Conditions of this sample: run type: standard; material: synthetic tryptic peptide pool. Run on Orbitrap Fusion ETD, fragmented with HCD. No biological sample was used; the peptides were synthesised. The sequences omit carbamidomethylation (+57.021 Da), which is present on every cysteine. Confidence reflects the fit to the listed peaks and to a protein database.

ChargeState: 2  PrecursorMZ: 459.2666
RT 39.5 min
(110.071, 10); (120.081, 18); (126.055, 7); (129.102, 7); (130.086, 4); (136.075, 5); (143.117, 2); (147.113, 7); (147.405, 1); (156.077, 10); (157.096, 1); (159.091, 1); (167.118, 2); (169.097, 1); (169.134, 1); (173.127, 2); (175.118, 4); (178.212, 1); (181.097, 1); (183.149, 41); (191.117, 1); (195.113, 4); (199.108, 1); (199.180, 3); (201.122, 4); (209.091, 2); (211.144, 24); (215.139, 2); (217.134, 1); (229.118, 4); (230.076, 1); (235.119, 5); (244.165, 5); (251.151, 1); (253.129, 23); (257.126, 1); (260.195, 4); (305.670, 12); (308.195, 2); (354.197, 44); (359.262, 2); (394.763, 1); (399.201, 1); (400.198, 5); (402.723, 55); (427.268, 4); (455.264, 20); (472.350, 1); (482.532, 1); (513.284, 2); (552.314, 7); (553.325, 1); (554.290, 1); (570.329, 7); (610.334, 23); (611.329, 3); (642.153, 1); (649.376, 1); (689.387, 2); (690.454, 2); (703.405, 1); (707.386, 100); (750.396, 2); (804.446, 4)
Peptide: LPPPLFPH
Est. probability: 99%
Lower-ranked matches: none close
Elemental formula: C47H68N10O9; Calculated mass: 916.5171 Da; Mass error: +1.7 ppm; Peptide ends: one end was not made by the enzyme
Peak annotations: immonium H = 110.071 | immonium F = 120.081 | y1 = 156.077 | internal PP-CO = 167.118 | a2 = 183.149 | internal PP = 195.113 | b2 = 211.144 | y2-H2O = 235.119 | y2 = 253.129 | y5^2 = 305.670 | b3 = 308.195 | y6^2 = 354.197 | y3 = 400.198 | y7^2 = 402.723 | internal PPLF = 455.264 | y4 = 513.284 | internal PPPLF = 552.314 | internal PPPLF 13C = 553.325 | y5 = 610.334 | y5 13C = 611.329 | internal PPPLFP = 649.376 | y6 = 707.386 | y7 = 804.446